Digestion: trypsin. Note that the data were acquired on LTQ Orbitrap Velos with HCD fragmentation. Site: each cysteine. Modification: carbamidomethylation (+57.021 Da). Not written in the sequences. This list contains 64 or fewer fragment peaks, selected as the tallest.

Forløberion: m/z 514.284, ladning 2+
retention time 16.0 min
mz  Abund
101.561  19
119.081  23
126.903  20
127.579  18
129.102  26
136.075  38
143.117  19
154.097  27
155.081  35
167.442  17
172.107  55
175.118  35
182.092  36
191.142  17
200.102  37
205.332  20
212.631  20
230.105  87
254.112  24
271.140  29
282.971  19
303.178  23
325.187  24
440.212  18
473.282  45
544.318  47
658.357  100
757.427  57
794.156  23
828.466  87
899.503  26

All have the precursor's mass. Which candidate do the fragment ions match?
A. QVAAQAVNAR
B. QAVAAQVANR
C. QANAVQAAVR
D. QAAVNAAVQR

Answer: D

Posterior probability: 99%
Ion assignments: [(172.107, "a2"), (175.118, "y1"), (182.092, "b2-H2O"), (200.102, "b2"), (254.112, "b3-NH3"), (271.140, "b3"), (303.178, "y2"), (473.282, "y4"), (544.318, "y5"), (658.357, "y6"), (757.427, "y7"), (828.466, "y8"), (899.503, "y9")]